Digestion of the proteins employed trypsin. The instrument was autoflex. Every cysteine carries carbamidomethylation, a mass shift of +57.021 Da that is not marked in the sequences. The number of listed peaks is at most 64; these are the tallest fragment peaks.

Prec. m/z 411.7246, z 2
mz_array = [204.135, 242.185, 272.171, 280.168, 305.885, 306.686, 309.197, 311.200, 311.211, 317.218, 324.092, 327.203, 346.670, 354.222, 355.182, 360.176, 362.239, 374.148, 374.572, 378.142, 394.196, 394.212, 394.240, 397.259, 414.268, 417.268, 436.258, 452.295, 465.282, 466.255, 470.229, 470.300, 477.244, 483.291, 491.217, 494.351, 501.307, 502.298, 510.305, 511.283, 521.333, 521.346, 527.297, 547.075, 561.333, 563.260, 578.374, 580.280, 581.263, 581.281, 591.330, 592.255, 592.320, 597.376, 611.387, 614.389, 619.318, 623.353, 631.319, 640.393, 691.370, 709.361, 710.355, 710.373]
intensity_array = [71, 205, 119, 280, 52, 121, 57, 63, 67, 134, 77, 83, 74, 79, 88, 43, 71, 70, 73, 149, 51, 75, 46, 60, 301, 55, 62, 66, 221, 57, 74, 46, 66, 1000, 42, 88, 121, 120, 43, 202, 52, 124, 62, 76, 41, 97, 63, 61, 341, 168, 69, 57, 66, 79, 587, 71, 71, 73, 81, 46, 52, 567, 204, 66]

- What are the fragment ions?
  204.135 (y2), 317.218 (y3), 414.268 (y4), 581.263 (y5), 709.361 (y6), 355.182 (y6^2), 242.185 (b2), 619.318 (b5), 483.291 (y5-H3PO4), 563.260 (y5-H2O), 611.387 (y6-H3PO4), 346.670 (y6-NH3^2), 311.211 (b3-H3PO4), 521.346 (b5-H3PO4), 378.142 (int(S[Phospho]PL))

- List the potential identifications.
  LKS[Phospho]PLGK (0.99)

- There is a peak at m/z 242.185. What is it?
  Ion: b2. m/z: 242.185. Corresponds to the first 2 residues (LK), charge 1+.